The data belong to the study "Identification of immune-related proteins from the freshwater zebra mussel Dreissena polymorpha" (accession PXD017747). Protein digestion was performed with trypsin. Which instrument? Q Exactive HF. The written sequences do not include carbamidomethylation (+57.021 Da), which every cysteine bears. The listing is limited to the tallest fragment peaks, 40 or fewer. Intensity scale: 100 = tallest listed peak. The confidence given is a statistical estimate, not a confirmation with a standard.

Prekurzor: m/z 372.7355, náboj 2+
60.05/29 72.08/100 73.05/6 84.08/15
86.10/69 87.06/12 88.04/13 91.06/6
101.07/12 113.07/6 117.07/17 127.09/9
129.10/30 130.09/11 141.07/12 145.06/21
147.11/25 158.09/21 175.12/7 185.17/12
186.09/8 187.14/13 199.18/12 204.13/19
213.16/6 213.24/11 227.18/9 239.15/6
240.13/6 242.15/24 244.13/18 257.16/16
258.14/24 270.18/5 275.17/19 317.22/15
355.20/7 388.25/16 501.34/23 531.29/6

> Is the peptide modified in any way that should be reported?
No modification to report.

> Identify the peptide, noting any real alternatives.
SGVIIQK
Reliability: secure

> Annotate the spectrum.
147.11 y1 +K, 275.17 y2 +Q, 388.25 y3 +I, 501.34 y4 +I, 145.06 b2 +SG, 244.13 b3 +V, 129.10 y1-H2O, 130.09 y1-NH3, 257.16 y2-H2O, 258.14 y2-NH3, 60.05 a1, 117.07 a2, 185.17 int VI-CO, 199.18 int II-CO, 213.16 int VI, 227.18 int II, 242.15 int IQ, 270.18 int GVI, 72.08 imm(V), 84.08 imm(K-NH3), 86.10 imm(L/I), 101.07 imm(Q)

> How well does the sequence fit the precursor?
The error is +3.1 ppm relative to the theoretical m/z of 372.7343.

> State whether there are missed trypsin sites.
No site was missed.